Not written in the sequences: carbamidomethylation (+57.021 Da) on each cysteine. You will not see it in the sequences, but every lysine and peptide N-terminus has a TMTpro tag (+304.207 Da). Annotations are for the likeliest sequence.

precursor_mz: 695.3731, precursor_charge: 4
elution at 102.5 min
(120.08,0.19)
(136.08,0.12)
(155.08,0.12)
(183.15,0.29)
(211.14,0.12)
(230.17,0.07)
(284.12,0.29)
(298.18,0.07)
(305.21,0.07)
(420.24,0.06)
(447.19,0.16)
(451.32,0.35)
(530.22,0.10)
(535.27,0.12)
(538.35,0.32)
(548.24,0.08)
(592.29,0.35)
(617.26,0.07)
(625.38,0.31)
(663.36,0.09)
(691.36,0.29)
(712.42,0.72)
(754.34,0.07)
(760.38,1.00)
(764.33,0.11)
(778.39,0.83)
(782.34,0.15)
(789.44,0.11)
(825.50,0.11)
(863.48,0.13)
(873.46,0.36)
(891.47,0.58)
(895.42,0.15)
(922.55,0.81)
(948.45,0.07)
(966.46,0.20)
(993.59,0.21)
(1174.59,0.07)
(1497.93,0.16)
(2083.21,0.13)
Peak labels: y1 (451.32) | y2 (538.35) | y3 (625.38) | y4 (712.42) | y5 (825.50) | y6 (922.55) | y7 (993.59) | b1 (420.24) | b2 (535.27) | b3 (592.29) | b4 (691.36) | b5 (778.39) | b6 (891.47) | b9 (1174.59) | b5-H2O (760.38) | b6-H2O (873.46) | a4 (663.36) | a6 (863.48) | internal PG (155.08) | internal IP-CO (183.15) | internal IP (211.14) | internal PGE (284.12) | internal SIP (298.18) | internal PGEY (447.19) | internal PGEYT (548.24) | Imm-F (120.08) | Imm-Y (136.08) | intact tag (305.21)
Best hit: DDGVSIPGEYTSFLAPISSSK
Reliability: very high, 99%
PTMs: only the fixed ones; Calculated monoisotopic mass: 2777.4620 Da; Mass error: +0.5 ppm; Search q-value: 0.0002; Source protein: Protein arginine N-methyltransferase 5 (Prmt5, A6KGU5); Protein positions: 459-479; Observed mass: 2777.463 Da; Residues whose order the peaks leave open: P7-E9, Y10-L14

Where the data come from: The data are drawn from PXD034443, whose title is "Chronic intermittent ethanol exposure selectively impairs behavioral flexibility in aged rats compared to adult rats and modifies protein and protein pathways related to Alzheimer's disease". The biological source of the sample is Rattus norvegicus. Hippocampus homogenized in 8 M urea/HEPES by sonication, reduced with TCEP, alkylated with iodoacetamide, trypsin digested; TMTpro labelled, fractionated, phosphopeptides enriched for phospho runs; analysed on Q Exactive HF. Sample conditions: material: hippocampus; time: young adult (8 weeks old at start); tmt mix: ethanol gavage and water gavage rats; fraction: 3. Protein cleavage by trypsin. Measured on Q Exactive HF.